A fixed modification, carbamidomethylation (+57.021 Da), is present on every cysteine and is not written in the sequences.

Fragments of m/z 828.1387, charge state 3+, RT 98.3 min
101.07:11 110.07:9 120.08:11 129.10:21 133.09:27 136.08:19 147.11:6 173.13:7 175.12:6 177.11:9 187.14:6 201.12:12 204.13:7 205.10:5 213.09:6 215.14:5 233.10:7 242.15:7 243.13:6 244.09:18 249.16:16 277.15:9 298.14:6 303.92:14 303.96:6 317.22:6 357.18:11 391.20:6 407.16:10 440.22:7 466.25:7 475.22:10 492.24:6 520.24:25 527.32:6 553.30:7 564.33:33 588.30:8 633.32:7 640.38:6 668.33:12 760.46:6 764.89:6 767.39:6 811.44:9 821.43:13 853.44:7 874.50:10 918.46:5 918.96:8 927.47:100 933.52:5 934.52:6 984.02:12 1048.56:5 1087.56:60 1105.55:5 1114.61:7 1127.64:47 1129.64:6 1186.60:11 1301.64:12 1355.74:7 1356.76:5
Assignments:
y1	147.11
y2	204.13
y3	317.22
y8	760.46
y9	874.50
y12	1127.64
y12^2	564.33
b2	233.10
b4	475.22
b5	588.30
b10	1114.61
y1-H2O	129.10
a2	205.10
Q immonium	101.07
Peptide: MTLELKPLSTLQPGVNSGTVVLGK (90%)
Calculated mass: 2481.3876 Da | Error: +2.7 ppm | Explained intensity: 23% | Organism: Mus musculus | Precursor neutral mass: 2481.394 Da | Residues the ladder does not order: M1-T2, L3-E4, K6-T10, L11-Q12, P13-V15, S17-V21

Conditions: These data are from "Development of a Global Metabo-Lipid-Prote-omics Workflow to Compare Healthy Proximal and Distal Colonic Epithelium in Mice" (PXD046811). This one is from Mus musculus. Sample details: genotype: wild type; health: healthy. The digesting enzyme was trypsin. The instrument was Q Exactive HF-X, and the fragmentation method was HCD.